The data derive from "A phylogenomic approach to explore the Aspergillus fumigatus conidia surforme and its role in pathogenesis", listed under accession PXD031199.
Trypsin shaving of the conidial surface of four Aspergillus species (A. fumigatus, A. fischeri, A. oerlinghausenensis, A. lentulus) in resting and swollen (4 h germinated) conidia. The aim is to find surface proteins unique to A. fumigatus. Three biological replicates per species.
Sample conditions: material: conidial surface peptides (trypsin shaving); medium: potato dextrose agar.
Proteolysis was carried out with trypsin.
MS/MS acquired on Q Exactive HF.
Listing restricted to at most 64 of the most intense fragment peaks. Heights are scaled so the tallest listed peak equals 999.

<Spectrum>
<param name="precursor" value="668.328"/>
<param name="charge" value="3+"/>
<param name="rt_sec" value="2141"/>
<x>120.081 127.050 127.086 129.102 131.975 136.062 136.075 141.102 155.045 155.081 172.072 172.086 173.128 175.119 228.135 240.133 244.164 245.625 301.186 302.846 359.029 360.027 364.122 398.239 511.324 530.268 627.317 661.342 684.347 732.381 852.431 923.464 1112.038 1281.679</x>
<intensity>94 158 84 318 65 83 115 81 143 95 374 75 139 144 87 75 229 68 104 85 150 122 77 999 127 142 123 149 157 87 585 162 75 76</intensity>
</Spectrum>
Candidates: {"GNLSLNESQHAPAGPPSNGR": "fairly confident, 90%"}
Elemental formula: C82H131N29O30; Intensity explained: 34%; Neutral mass: 2001.962 Da
Fragment annotation: 155.045 [b2-NH3]; 172.072 [b2]; 175.119 [y1]; 240.133 [int. APA]; 530.268 [y5]; 627.317 [y6]; 684.347 [y7]; 852.431 [y9]; 923.464 [y10]